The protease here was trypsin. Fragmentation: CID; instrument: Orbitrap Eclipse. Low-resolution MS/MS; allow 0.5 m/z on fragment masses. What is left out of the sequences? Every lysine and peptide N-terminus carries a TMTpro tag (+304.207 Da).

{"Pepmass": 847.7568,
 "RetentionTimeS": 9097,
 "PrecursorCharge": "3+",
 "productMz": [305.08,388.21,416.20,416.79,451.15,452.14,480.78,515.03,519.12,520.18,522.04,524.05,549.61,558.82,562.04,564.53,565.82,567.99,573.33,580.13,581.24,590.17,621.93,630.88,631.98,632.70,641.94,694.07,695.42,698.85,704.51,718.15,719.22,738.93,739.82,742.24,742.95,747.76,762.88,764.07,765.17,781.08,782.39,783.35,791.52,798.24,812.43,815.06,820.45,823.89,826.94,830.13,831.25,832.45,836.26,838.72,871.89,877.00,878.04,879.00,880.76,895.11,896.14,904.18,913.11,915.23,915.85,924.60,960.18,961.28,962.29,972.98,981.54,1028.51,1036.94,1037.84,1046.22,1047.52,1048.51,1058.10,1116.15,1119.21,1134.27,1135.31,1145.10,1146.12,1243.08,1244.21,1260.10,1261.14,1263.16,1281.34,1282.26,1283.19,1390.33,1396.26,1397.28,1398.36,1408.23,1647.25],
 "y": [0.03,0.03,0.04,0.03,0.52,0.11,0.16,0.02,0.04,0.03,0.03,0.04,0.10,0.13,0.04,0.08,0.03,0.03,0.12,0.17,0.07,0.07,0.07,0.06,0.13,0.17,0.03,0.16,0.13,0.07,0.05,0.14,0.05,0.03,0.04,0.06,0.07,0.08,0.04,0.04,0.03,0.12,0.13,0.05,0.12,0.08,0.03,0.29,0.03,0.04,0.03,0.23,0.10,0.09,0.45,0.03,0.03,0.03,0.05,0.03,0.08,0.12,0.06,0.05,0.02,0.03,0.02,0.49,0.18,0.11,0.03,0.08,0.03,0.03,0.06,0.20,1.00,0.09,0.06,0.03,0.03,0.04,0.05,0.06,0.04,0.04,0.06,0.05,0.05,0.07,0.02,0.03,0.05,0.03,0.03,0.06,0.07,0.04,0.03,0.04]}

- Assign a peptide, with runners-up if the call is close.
  TLAQLESSFDSM(diox)NSNEK
Probability: 90%

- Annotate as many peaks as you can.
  [(451.15, "y1"), (580.13, "y2"), (694.07, "y3"), (781.08, "y4"), (895.11, "y5"), (1058.10, "y6"), (573.33, "y7^2"), (747.76, "y10^2"), (791.52, "y11^2"), (519.12, "b2"), (590.17, "b3"), (718.15, "b4"), (960.18, "b6"), (480.78, "b6^2"), (1047.52, "b7"), (1134.27, "b8"), (1281.34, "b9"), (742.24, "b11^2"), (880.76, "b13^2"), (924.60, "b14^2"), (1046.22, "b16^2"), (558.82, "b8-H2O^2"), (631.98, "b9-H2O^2"), (695.42, "y9-H2O^2 or y9-NH3^2"), (782.39, "y11-H2O^2 or y11-NH3^2"), (815.06, "b12-H2O^2 or b12-NH3^2"), (452.14, "y1 M+1"), (581.24, "y2 M+1"), (719.22, "b4 M+1"), (896.14, "y5 M+1"), (961.28, "b6 M+1"), (1048.51, "b7 M+1")]

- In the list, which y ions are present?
  y1, y2, y3, y4, y5, y6, y7, y10 and y11.